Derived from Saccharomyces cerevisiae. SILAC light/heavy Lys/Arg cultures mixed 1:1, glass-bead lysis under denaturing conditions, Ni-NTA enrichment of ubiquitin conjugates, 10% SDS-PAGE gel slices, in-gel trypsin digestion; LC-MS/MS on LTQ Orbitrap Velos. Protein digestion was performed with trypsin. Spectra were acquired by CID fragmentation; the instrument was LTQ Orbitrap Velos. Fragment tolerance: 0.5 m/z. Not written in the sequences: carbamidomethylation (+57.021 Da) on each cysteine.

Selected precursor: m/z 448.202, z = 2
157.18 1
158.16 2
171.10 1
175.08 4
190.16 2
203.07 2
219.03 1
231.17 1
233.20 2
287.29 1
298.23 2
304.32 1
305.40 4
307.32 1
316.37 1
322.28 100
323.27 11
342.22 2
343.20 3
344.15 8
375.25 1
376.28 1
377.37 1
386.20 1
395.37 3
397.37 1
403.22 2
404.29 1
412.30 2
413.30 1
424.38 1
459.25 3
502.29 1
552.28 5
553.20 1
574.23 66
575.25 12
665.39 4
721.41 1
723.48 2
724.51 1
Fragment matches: y(3) +TGR(+10.01) at 343.20 | y(5) +CA at 574.23 | b(2) +SS at 175.08 | b(3) +F at 322.28 | y(5) M+1 at 575.25
Peptide matches:
* SSFCATGR(+10.01) | probable, 95%
Theoretical neutral mass: 894.3893 Da; Matched intensity: 70%; Cleavages seen: 3 of 7; Species: Saccharomyces cerevisiae